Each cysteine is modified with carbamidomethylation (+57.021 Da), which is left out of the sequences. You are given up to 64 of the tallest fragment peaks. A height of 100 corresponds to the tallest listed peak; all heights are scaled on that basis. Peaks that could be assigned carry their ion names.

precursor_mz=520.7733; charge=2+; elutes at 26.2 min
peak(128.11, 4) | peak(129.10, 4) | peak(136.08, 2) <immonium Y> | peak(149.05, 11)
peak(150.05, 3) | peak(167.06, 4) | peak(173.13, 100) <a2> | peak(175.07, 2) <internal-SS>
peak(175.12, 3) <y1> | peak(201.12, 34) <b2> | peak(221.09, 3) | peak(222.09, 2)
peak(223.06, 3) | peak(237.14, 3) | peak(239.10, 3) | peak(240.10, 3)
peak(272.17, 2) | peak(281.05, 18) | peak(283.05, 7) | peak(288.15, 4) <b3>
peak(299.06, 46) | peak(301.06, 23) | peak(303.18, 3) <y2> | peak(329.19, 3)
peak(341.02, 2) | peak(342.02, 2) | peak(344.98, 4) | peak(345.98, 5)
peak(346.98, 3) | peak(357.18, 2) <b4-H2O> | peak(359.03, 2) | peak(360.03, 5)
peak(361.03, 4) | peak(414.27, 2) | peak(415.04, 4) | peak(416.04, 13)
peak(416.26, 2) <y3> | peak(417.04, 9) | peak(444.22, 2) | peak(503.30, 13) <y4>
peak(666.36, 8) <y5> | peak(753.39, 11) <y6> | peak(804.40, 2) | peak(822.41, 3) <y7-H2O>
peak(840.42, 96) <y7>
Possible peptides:
1) TVSSYSLQR | 99%
Molecular formula: C44H73N13O16
Calculated monoisotopic mass: 1039.5298 Da
Mass error: +2.1 ppm
Explained intensity: 59%
From protein: Cell division cycle-associated protein 4 (CDCA4, Q9BXL8)
Protein positions: 26-34
Neutral mass: 1039.532 Da
Stretches of unproven order: T1-V2

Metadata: Sample origin: Homo sapiens. Digestion was done with trypsin. These are HCD spectra.